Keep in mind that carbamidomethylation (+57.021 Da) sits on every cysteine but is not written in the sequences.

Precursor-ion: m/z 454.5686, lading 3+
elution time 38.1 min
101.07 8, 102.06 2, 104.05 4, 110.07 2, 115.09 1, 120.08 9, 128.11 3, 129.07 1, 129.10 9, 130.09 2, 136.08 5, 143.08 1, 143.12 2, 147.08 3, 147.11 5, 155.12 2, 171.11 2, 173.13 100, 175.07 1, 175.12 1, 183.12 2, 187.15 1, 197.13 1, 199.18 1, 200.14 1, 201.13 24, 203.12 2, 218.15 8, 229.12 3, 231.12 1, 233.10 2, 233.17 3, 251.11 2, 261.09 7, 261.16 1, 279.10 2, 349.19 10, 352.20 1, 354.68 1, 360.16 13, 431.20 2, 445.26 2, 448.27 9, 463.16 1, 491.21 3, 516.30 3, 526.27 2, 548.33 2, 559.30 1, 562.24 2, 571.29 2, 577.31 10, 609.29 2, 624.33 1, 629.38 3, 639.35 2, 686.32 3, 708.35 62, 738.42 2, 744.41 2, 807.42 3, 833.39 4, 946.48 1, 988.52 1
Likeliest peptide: SSQLLFDSEHAK
Estimated probability: 99%
Modifications: none
Intensity explained: 22%
Protein: Alpha-glycerophosphate oxidase (RAK27_15370, A0AAW9JXK7)
Location: 500-511
Residues the ladder does not order: Q3-L4, S8-H10
Peak annotations: 201.13: y2-NH3+, 120.08: Imm-F, 129.10: y1-H2O+, 218.15: y2+, 101.07: Imm-Q, 147.11: y1+, 833.39: y7+, 686.32: y6+, 147.08: a2+, 571.29: y5+, 130.09: y1-NH3+, 110.07: Imm-H, 102.06: Imm-E, 946.48: y8+, 200.14: y2-H2O+, 175.07: b2+

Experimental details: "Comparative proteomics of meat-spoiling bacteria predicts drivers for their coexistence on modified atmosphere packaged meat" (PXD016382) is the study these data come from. The sample: material: bacterial cells; medium: meat simulation medium; time: exponential growth phase. Proteins were cut into peptides with trypsin. Instrument: Q Exactive HF-X; fragmentation: HCD.